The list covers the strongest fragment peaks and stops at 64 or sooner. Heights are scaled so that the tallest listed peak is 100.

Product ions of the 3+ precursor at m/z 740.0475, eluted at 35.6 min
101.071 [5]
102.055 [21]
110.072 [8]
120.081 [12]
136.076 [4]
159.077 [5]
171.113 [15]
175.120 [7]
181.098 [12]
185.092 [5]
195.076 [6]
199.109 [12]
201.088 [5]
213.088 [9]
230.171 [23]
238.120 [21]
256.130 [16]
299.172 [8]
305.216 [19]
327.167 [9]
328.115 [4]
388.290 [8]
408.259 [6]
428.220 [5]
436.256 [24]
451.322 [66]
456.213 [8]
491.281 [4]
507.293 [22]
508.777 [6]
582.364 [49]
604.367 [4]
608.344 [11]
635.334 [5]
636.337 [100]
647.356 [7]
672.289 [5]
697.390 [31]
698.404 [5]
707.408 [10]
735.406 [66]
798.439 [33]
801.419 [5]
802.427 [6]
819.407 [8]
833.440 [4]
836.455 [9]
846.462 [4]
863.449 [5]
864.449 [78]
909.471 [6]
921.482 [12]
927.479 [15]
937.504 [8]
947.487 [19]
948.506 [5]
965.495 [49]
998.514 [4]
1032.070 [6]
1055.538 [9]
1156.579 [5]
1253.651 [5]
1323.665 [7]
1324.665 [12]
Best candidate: (+304.21)-MAEVETPTGAETDMK(+304.21)
Confidence in the match: 0.99
Other candidates: nothing close
Modified residues: a TMTpro tag on the N-terminus and a TMTpro tag on K15
Calculated monoisotopic mass: 2217.1154 Da
Precursor error: +2.4 ppm
Intensity explained: 78%
Bond coverage: 14 of 14
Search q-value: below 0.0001
Taxon: Mus musculus
Residues the ladder does not order: none
Ion assignments: 102.055 (imm E), 159.077 (internal-TG), 171.113 (internal-TP-CO), 181.098 (internal-TP-H2O), 199.109 (internal-TP), 201.088 (internal-AE), 238.120 (internal-PTG-H2O), 256.130 (internal-PTG), 305.216 (tag ion), 327.167 (internal-PTGA), 408.259 (a1), 436.256 (b1), 451.322 (y1), 456.213 (internal-PTGAE), 507.293 (b2), 582.364 (y2), 608.344 (a3), 636.337 (b3), 697.390 (y3), 707.408 (a4), 735.406 (b4), 798.439 (y4), 836.455 (a5), 864.449 (b5), 909.471 (y5-H2O), 927.479 (y5), 937.504 (a6), 947.487 (b6-H2O), 965.495 (b6), 998.514 (y6), 1055.538 (y7), 1156.579 (y8), 1253.651 (y9)

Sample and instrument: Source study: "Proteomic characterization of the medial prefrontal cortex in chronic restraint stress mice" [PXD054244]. Sample origin: Mus musculus. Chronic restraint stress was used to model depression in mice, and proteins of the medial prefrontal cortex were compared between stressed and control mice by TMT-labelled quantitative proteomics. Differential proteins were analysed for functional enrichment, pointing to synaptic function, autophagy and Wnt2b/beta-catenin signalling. Conditions of this sample: material: medial prefrontal cortex. enzyme=trypsin. Measured on Orbitrap Fusion Lumos.